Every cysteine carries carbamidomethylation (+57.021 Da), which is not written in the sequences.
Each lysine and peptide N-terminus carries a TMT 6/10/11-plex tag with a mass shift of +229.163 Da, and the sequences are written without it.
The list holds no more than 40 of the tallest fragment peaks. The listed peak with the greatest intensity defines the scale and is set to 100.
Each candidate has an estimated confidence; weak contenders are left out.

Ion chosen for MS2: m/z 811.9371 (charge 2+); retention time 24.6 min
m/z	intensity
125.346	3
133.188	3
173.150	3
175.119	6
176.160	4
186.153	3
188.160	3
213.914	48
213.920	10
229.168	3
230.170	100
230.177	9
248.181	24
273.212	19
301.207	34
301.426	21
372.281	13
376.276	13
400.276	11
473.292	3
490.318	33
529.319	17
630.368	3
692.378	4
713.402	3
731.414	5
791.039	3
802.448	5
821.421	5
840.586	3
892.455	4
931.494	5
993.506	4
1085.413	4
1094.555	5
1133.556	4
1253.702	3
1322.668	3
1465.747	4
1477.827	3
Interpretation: AVETTAQ[Deamidated]SDNK, 0.99
Modifications: deamidation on Q7; Chemical formula: C62[13C]8H117N15[15N]2O26; Precursor mass error: +2.0 ppm; Cleavages seen: 9 of 10; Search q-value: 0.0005; Protein match: V-type proton ATPase catalytic subunit A (Atp6v1a, P50516); Protein positions: 554-564; Order not fixed by the main ion series: S8-D9
Peak labels:
230.170	tag ion
273.212	a1
301.207	b1
372.281	a2
376.276	y1
400.276	b2
473.292	y2-NH3
490.318	y2
529.319	b3
630.368	b4
692.378	y4
713.402	b5-H2O
731.414	b5
802.448	b6
821.421	y5
892.455	y6
931.494	b7
993.506	y7
1094.555	y8
1133.556	b9
1322.668	y10

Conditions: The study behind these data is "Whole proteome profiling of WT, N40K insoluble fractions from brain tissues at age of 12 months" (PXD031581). Source organism: Mus musculus. Sample details: run type: fraction series; material: hippocampus; time: 12 months of age; extract: RIPA-insoluble fraction (8 M urea, 2% SDS); tmt mix: wild type and N40K transgenic; fraction: 28. The digest was prepared with trypsin. Fragmentation was carried out by HCD, with Q Exactive HF as the instrument.